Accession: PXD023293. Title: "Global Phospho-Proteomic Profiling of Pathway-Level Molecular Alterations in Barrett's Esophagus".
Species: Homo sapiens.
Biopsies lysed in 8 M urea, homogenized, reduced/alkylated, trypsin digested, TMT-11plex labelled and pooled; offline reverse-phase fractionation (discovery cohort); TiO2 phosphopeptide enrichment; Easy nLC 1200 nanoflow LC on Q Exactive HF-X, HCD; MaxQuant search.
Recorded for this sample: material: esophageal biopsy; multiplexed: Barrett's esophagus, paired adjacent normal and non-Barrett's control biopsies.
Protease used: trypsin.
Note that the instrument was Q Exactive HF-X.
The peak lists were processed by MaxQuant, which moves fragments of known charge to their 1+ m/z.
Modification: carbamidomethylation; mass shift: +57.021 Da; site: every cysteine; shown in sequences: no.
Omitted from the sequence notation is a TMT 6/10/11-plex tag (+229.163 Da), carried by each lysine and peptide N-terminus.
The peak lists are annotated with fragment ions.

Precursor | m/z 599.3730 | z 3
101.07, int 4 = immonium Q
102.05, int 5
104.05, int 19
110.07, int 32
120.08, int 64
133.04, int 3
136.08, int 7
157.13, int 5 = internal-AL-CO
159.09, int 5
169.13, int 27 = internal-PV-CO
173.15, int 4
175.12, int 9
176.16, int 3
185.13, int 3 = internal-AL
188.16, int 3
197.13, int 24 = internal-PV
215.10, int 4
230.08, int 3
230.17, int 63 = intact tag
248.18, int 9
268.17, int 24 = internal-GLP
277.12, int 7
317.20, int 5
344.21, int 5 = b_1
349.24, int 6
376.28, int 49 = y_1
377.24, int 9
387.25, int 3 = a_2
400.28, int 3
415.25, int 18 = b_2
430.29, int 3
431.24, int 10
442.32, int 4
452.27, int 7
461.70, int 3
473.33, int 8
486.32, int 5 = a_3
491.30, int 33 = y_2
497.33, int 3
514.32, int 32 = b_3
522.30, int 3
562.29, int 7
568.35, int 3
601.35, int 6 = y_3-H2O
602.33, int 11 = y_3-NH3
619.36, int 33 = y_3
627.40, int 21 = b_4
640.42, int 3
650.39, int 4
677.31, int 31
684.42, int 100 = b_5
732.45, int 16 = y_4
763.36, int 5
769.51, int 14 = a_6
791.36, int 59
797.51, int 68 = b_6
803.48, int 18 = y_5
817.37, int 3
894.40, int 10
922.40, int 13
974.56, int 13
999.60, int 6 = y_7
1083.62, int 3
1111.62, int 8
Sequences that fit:
1) NAVLGLPVALQDK 0.99
Modifications: only the fixed ones | Elemental formula: C76[13C]8H144N18[15N]2O22 | Calculated mass: 1795.0973 Da | Precursor error: -0.1 ppm | Share of listed intensity explained: 59% | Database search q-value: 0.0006 | Protein match: A-kinase anchor protein 13 (AKAP13, Q12802) | Neutral mass: 1795.097 Da